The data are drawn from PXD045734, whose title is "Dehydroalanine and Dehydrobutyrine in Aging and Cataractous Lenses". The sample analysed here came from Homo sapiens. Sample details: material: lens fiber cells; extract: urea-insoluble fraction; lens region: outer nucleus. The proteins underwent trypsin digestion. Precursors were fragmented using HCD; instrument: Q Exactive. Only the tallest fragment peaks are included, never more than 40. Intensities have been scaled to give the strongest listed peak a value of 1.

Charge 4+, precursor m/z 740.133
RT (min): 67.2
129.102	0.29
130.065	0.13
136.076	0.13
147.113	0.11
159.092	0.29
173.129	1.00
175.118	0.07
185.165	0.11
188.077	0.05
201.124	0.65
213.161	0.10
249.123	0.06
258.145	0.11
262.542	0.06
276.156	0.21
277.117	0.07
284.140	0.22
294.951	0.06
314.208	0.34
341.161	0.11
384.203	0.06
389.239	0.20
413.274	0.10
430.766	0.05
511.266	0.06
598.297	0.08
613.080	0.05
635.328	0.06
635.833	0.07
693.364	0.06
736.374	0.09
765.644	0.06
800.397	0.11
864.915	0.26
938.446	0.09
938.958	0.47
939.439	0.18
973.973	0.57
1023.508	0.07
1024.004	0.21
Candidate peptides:
1) SIIVSAGPWVAFEQSN[+0.9840]FRGEMFILEK selected as M+1	85%
Modifications: deamidation on N16 | Intensity explained: 78% | Precursor neutral mass: 2956.503 Da (M+1 peak) | Order not fixed by the main ion series: S1-I2, S5-W9, S15-N16, F17-I23
Labelled peaks: 129.102 -> y1-H2O; 147.113 -> y1; 159.092 -> immonium W; 173.129 -> a2; 185.165 -> int(IV-CO); 201.124 -> b2; 213.161 -> int(IV); 249.123 -> int(FE-CO); 258.145 -> y2-H2O; 276.156 -> y2; 277.117 -> int(FE); 284.140 -> int(PW); 314.208 -> b3; 341.161 -> int(GPW); 389.239 -> y3; 413.274 -> b4; 635.328 -> y10++; 635.833 -> y10++ iso1; 736.374 -> y12++; 800.397 -> y13++; 864.915 -> y14++; 938.446 -> y15++; 973.973 -> y16++; 1023.508 -> y17++; 1024.004 -> y17++ iso1